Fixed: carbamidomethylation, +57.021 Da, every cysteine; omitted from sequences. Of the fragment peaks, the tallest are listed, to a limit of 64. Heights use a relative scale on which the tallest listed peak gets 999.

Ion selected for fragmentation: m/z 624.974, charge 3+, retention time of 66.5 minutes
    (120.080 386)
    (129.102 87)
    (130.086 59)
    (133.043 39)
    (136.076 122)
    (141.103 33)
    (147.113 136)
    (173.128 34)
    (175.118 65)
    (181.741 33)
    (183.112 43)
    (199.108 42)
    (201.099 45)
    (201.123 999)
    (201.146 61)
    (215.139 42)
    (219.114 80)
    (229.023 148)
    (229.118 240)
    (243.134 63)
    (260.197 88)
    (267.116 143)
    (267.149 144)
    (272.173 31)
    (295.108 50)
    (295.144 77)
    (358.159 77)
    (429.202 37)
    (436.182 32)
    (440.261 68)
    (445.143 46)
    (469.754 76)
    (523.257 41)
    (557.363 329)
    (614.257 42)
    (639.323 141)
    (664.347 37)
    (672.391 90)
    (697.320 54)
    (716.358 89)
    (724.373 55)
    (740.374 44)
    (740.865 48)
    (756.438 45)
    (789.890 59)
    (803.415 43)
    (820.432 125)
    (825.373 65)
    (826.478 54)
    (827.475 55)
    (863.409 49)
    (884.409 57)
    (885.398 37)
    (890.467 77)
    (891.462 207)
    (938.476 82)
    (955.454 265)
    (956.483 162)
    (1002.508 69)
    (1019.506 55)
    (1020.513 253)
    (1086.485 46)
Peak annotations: y1 +R 175.118, y5 697.320, y6 +Q 825.373, y7 +L 938.476, y10^2 +PNK 639.323, y13^2 +VSD 789.890, y14^2 +F 863.409, b2 +FF 295.144, a2 267.149, imm(F) 120.080, imm(Y) 136.076
Possible peptides:
1. FFVSDPNKLQEEYTR	0.99
Formula: C85H125N21O27
Calculated mass: 1871.9054 Da
Intensity explained: 19%
Cleavages seen: 7 of 14
Protein match: Tyrosine-protein phosphatase non-receptor type 4 (PTPN4, P29074)
Protein positions: 109-123
Organism: Homo sapiens
Neutral mass: 1871.900 Da
Residues the ladder does not order: V3-D5, P6-K8, E11-T14
Another precursor seems to contribute: DIEAM(ox)DPSILK (2+, m/z 624.31): y1 147.113, b2 229.118, y2 260.197, b3 358.159, y5 557.363, y6 672.391, y8 890.467, y9 1019.506

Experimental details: Organism(s): Homo sapiens. Protease used: trypsin. Instrument and fragmentation method: Orbitrap Eclipse, HCD.